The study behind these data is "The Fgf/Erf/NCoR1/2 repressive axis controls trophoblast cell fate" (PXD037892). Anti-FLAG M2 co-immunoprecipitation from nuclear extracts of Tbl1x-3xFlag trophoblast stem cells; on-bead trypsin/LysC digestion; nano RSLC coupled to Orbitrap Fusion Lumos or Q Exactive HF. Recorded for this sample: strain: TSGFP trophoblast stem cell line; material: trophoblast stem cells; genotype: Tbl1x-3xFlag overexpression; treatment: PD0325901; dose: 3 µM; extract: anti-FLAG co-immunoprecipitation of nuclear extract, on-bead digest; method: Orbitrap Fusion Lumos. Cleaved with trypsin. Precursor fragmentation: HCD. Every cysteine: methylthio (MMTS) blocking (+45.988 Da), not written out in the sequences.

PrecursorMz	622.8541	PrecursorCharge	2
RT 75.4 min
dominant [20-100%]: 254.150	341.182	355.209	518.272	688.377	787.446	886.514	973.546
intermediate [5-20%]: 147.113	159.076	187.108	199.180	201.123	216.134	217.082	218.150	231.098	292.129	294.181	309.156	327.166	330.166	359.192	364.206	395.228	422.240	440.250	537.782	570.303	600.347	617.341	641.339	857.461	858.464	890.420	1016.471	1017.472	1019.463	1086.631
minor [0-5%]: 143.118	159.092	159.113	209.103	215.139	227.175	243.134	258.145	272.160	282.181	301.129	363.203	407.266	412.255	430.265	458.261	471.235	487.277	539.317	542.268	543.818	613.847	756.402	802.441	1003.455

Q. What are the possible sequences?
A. GTLSVVAVYHAK
ID confidence: 99%
Next best: none found

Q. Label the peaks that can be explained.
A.
* 147.113 = y1
* 159.076 = b2
* 159.113 = SV-CO internal
* 187.108 = SV internal
* 201.123 = y2-NH3
* 209.103 = HA internal
* 215.139 = TL internal
* 218.150 = y2
* 254.150 = b3-H2O
* 272.160 = b3
* 301.129 = YH internal
* 341.182 = b4-H2O
* 355.209 = y3
* 359.192 = b4
* 430.265 = a5
* 440.250 = b5-H2O
* 458.261 = b5
* 471.235 = AVYH internal
* 487.277 = y9^2
* 518.272 = y4
* 539.317 = b6-H2O
* 543.818 = y10^2
* 613.847 = parent-H2O^2
* 617.341 = y5
* 688.377 = y6
* 787.446 = y7
* 886.514 = y8
* 973.546 = y9
* 1086.631 = y10

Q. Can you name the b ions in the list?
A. b2, b3, b4 and b5.

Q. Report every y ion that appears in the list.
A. y1, y2, y3, y4, y5, y6, y7, y8, y9 and y10.